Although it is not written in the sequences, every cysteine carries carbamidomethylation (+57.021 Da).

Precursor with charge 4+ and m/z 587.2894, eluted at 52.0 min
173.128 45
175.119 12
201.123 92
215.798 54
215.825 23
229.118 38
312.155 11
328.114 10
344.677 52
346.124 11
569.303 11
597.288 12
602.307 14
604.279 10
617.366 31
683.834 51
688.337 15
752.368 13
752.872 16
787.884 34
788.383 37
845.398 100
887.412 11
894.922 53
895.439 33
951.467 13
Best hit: VEESLVDAHYSVLTDNRNER (99%)
Modifications: none
Chemical formula: C98H156N30O37
Calculated mass: 2345.1248 Da
Mass error: +1.6 ppm
Backbone bonds with an ion: 10 of 19
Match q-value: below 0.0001
Neutral mass: 2345.128 Da
Residues the ladder does not order: V1-E2, E3-S4, S11-D15, N16-E19
Ion assignments: 845.398 y14^2, 201.123 a2, 894.922 y15^2, 344.677 y5^2, 683.834 y11^2, 229.118 b2, 788.383 y13^2 iso1, 787.884 y13^2, 752.872 y12^2 iso1, 688.337 y5, 602.307 y10^2, 752.368 y12^2, 951.467 y16^2, 175.119 y1, 346.124 internal EES, 328.114 internal EES-H2O

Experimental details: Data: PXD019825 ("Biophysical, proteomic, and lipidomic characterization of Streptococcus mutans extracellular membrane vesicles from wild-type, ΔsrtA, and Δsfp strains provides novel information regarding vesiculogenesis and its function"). The origin of the sample is Streptococcus mutans serotype C. The sample: material: cytoplasmic membrane; medium: Terleckyj defined medium; genotype: sfp deletion. Digested with trypsin. For these measurements the instrument was Q Exactive HF.